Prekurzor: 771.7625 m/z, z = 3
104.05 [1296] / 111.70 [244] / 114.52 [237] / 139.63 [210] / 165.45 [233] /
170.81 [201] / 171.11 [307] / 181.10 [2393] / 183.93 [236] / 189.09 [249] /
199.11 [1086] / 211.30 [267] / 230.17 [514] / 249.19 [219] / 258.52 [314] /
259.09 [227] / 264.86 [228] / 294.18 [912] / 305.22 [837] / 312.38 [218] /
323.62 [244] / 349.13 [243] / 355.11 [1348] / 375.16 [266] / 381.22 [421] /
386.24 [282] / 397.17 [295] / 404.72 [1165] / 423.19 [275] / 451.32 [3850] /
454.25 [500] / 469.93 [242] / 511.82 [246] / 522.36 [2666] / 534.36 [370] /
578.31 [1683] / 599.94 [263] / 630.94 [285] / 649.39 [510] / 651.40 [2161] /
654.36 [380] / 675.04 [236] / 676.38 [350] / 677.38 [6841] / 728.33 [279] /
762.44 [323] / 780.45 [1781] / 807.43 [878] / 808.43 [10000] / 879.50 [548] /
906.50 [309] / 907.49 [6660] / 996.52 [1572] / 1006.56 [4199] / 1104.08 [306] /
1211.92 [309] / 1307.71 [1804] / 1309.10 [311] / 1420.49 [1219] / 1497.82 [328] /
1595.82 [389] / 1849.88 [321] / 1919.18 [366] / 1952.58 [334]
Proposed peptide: (+304.21)-GESVMVVPTLSEEEAK(+304.21)
Estimated confidence: 99%
Monoisotopic mass: 2312.2431 Da
Mass error: +9.8 ppm
Cleavages seen: 10 of 15
Protein match: Peroxiredoxin-6 (Prdx6, O08709)
Protein positions: 184-199
Measured neutral mass: 2312.266 Da
Matched peaks: 104.05 -> immonium M, 171.11 -> int. PT-28, 181.10 -> int. PT-18, 199.11 -> int. PT, 259.09 -> int. EE, 305.22 -> whole tag, 451.32 -> y1, 522.36 -> y2, 578.31 -> b3, 649.39 -> a4, 651.40 -> y3, 654.36 -> y9^2+, 677.38 -> b4, 762.44 -> y4-18, 780.45 -> y4, 808.43 -> b5, 879.50 -> a6, 907.49 -> b6, 996.52 -> y6, 1006.56 -> b7, 1307.71 -> y9

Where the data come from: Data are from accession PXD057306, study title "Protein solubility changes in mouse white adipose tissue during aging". The sample was taken from Mus musculus. The sample: run type: fraction series; material: white adipose tissue; fraction: basic pH reverse phase fraction 26. Digestion: trypsin. Peptides were fragmented with HCD and the spectra were recorded on Q Exactive HF.